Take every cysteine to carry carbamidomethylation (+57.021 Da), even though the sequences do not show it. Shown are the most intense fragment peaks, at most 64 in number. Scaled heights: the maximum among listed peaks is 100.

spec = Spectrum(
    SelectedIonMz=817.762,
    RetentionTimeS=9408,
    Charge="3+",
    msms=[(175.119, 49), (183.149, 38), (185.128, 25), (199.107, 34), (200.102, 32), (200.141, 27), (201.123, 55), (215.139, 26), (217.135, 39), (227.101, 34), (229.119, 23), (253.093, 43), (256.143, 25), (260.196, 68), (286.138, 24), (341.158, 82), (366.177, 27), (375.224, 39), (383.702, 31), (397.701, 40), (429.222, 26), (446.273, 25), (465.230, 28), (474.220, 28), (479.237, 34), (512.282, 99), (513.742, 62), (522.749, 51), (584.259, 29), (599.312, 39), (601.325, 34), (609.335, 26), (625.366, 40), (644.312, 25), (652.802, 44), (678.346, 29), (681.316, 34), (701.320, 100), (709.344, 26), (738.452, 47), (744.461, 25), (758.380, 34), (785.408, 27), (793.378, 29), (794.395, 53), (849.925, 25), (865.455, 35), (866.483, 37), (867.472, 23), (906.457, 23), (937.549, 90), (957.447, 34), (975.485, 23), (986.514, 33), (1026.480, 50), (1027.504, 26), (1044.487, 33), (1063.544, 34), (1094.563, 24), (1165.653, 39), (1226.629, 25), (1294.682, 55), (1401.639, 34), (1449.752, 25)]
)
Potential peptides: {"PPPHHDIYSIEDLAQLIHDLK": 0.99}
Formula: C112H171N29O33; Bond coverage: 16 of 20; Protein match: Glutamate synthase [NADPH] large chain (gltB, Q1LI91); Organism: Cupriavidus metallidurans; Neutral mass: 2450.264 Da; Cleavage: one end was not made by the enzyme; Order taken from the database: P2-H4, H5-D6, L20-K21
Labelled peaks:
185.13: int. LA
200.10: int. AQ
201.12: int. SI
229.12: int. DI
253.09: int. HD
260.20: y2
341.16: b6++
366.18: int. HDI
375.22: y3
397.70: b7++
429.22: b4
479.24: b8++
512.28: y4
513.74: b9-H2O++
522.75: b9++
584.26: int. PPHHD
625.37: y5
681.32: b6
701.32: b12++
738.45: y6
785.41: y20+++
793.38: b14++
794.40: b7
937.55: y8
957.45: b8
1026.48: b9-H2O
1044.49: b9
1165.65: y10
1294.68: y11
1401.64: b12

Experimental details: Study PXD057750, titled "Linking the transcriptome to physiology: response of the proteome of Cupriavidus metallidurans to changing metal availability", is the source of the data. The sample comes from Cupriavidus metallidurans CH34. The sample: medium: Tris-buffered mineral salt medium with sodium gluconate. Digestion: trypsin. The mass spectrometer used was Orbitrap Exploris 480, with HCD as the fragmentation method.